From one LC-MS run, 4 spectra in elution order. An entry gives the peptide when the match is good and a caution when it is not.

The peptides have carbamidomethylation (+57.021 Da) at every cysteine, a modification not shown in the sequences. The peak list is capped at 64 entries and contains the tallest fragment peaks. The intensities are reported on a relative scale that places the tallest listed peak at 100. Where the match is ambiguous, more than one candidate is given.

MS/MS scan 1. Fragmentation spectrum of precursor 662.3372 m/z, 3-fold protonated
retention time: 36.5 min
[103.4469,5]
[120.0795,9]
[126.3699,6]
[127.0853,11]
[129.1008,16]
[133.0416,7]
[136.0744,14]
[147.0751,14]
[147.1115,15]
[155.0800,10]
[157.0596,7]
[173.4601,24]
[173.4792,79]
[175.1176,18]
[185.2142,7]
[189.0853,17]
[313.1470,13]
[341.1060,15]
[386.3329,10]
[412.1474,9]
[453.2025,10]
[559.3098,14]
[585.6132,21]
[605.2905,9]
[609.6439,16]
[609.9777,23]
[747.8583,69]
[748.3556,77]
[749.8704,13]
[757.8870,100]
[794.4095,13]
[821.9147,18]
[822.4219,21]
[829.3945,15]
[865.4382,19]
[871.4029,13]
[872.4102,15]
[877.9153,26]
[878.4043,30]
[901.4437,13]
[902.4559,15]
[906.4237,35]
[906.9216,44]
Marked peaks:
175.12: y1
453.20: b6-H2O
559.31: y12 2+
609.64: y20 3+
609.98: y20 3+ 13C
757.89: y16 2+
821.91: y18 2+
822.42: y18 2+ 13C
865.44: y19 2+
Call: TGPSGAPGQDGRPGPPGPVGAR (confidence 60%)

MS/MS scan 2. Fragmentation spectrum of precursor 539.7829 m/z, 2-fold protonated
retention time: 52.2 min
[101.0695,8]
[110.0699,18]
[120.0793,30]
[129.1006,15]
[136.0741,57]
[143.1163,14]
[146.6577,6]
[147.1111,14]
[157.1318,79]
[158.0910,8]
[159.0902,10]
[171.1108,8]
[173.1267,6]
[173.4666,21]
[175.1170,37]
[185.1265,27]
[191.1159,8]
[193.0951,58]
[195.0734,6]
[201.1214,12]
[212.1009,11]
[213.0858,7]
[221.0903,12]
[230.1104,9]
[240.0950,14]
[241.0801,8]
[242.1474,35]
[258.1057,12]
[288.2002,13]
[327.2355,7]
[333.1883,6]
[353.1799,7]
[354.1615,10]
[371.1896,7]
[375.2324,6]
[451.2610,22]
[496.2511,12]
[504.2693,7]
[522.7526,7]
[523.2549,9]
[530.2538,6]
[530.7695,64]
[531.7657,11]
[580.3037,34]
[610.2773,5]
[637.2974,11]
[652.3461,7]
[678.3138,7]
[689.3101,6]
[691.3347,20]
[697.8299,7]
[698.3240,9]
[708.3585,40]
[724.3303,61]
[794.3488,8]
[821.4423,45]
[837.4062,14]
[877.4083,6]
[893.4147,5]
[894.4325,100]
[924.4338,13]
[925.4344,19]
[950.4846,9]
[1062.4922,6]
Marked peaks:
120.08: imm F
157.13: a2
158.09: y1-NH3
175.12: y1
185.13: b2
242.15: b3
523.25: y4
530.77: precursor-H2O 2+
637.30: y5
724.33: y6
837.41: y7
877.41: y8-NH3
894.43: y8
Call: AIGLSNFNSR (confidence 90%)
Precursor error: -5.1 ppm
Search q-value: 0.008
Order taken from the database: A1-I2, F7-S9
Another precursor seems to contribute: QELQEYLR [z=2] - b2 258.11, y2 288.20, b3 371.19, y3 451.26, y4 580.30, y5 708.36, y6 821.44, y7 950.48

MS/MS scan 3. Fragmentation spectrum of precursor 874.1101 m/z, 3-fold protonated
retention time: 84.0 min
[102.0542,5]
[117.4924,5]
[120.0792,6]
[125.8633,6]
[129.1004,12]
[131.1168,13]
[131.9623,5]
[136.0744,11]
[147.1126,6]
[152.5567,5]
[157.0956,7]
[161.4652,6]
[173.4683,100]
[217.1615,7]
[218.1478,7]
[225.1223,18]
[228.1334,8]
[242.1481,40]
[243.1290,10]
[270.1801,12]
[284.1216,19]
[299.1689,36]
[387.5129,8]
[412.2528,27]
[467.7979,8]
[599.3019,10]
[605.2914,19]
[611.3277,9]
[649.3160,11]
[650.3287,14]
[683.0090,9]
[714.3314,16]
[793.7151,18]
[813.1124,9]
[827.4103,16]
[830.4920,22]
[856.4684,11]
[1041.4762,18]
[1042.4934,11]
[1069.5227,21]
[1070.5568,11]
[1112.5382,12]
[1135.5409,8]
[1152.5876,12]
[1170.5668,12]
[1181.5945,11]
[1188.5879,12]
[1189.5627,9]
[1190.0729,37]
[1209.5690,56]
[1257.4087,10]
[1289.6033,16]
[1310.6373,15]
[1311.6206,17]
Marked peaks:
102.05: imm E
129.10: y1-H2O
147.11: y1
218.15: y2
225.12: b2-NH3
242.15: b2
284.12: int. PGE
599.30: int. PGETLT
605.29: y12 2+
793.72: y23 3+
1041.48: y10
1112.54: y11
1181.59: y23-NH3 2+
1190.07: y23 2+
1209.57: y12
1310.64: y13
Call: IQPGETLTDILETPASAAQEAEHAK (confidence 90%)
Precursor error: +2.2 ppm
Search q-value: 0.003
Order taken from the database: I1-Q2, P3-E12, S16-H23

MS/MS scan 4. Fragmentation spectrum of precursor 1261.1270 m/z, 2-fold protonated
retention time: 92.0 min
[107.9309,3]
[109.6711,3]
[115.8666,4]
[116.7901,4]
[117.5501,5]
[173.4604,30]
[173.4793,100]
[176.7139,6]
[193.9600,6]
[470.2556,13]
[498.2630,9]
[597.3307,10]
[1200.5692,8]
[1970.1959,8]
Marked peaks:
470.26: y4
498.26: b5
597.33: b6
Call: GNVQVVIPFLTESYSSSQDPPEK (confidence 60%)

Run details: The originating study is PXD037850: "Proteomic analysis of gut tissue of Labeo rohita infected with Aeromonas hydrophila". This one is from Labeo rohita. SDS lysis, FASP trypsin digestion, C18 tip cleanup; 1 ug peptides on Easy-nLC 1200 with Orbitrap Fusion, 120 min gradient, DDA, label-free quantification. Conditions of this sample: material: intestine tissue; treatment: vehicle (PBS injection); time: 48 hours post infection. Peptides were generated by digestion with trypsin. Measured on Orbitrap Fusion (HCD).